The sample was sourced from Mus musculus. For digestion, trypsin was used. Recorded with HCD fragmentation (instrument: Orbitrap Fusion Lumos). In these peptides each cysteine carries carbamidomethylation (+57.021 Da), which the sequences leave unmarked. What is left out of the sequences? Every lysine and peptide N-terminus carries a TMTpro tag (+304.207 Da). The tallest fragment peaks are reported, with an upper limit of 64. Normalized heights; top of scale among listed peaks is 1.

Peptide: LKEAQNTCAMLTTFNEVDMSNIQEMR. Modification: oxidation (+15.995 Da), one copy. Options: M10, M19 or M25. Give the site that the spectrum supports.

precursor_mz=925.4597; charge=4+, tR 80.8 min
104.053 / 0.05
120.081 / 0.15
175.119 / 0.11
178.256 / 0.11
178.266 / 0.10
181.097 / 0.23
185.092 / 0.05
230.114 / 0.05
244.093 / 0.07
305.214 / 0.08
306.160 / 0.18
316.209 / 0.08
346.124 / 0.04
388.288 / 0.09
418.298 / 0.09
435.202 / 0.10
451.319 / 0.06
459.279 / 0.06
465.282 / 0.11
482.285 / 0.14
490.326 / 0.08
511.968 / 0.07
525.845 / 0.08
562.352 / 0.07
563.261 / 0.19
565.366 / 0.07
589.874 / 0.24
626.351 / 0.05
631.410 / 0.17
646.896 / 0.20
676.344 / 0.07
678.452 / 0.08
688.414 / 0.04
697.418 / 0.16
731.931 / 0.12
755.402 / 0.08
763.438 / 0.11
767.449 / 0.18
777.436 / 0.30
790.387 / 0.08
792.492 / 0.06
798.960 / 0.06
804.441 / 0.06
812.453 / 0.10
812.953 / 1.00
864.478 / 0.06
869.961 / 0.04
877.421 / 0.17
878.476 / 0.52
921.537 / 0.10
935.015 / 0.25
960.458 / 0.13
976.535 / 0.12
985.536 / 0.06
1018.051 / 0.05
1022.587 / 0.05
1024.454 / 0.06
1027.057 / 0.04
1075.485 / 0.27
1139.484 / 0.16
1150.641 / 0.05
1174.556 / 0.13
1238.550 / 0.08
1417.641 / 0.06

Supporting ion data: y2 at 306.160, y4 at 563.261 and y7 at 877.421. Fit: M19, not M25. A modification at M19 accounts for b10++ at 878.476, b11++ at 935.015 and y9 at 1139.484, whereas one at M10 does not. The modification sits at M19, so the peptide is LKEAQNTCAMLTTFNEVDM(ox)SNIQEMR.

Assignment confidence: 0.99
Peak annotations: y1 at 175.119; y2 at 306.160; y3 at 435.202; y4 at 563.261; y5 at 676.344; y6 at 790.387; y7 at 877.421; y8 at 1024.454; y9 at 1139.484; y10 at 1238.550; b1 at 418.298; b3++ at 490.326; b4++ at 525.845; b5++ at 589.874; b6++ at 646.896; b7++ at 697.418; b8++ at 777.436; b9++ at 812.953; b10++ at 878.476; b11++ at 935.015; b12++ at 985.536; y8-CH4SO at 960.458; y9-CH4SO at 1075.485; y10-CH4SO at 1174.556; y12-CH4SO at 1417.641; b7-H2O++ at 688.414; b9-NH3++ at 804.441; b10-NH3++ at 869.961; b12-H2O++ at 976.535; b13-H2O++ at 1027.057; internal NE at 244.093; internal KE at 562.352; M immonium at 104.053; F immonium at 120.081; cleaved tag at 305.214